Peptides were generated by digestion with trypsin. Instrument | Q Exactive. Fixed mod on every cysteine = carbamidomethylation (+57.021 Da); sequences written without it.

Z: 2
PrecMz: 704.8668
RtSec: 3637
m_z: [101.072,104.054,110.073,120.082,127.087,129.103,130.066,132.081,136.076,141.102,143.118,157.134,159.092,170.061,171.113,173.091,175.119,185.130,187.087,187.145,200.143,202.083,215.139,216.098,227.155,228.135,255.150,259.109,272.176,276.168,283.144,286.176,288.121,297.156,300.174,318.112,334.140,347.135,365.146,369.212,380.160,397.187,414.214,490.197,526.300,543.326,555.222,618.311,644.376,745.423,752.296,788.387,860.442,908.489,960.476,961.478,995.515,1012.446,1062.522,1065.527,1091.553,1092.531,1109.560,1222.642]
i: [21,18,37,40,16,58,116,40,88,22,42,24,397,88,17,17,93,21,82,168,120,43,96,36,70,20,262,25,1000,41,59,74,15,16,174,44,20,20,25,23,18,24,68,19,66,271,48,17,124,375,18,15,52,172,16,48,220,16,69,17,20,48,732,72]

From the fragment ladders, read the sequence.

Given a precursor m/z of 704.8668 and a charge of 2+, the neutral mass equals 1407.719 Da.

Reading from the C-terminal end, the y series starts at water plus a proton (19.018):
y1 175.119: +156.101 = R
y2 276.168: +101.049 = T
y ion 543.326: +267.158 = a gap of unknown composition
y ion 644.376: +101.050 = T
y ion 745.423: +101.047 = T
y ion 908.489: +163.066 = Y
y ion 995.515: +87.026 = S
y ion 1109.560: +114.045 = N
y ion 1222.642: +113.082 = L/I
MH+ exceeds the last y ion by 186.08, corresponding to W

Stepping through the b ions from the N-terminus, beginning from a proton (1.007):
b2 300.174: +299.167 = a gap that could be L/I + W
b3 414.214: +114.040 = N

The steps fix WLNSYTT[gap 267.158]TR, where a mass stands for residues that they leave open. L stands for leucine or isoleucine, which have the same mass.

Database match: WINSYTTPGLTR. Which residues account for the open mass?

267.158: PGL, 267.158 by calculation
Calculated mass 1407.715 Da; observed 1407.719 Da.

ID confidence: secure, 99%
Ion assignments:
175.119	y1+
276.168	y2+
543.326	y5+
644.376	y6+
745.423	y7+
908.489	y8+
995.515	y9+
1109.560	y10+
1222.642	y11+
300.174	b2+
414.214	b3+
526.300	y5-NH3+
1091.553	y10-H2O+
1092.531	y10-NH3+
397.187	b3-NH3+
272.176	a2+
143.118	int(GL-CO)
171.113	int(GL)
187.145	int(LT-CO)
202.083	int(NS)
215.139	int(LT)
228.135	int(IN)
347.135	int(NSY-H2O)
365.146	int(NSY)
369.212	int(TPGL)
136.076	imm(Y)
159.092	imm(W)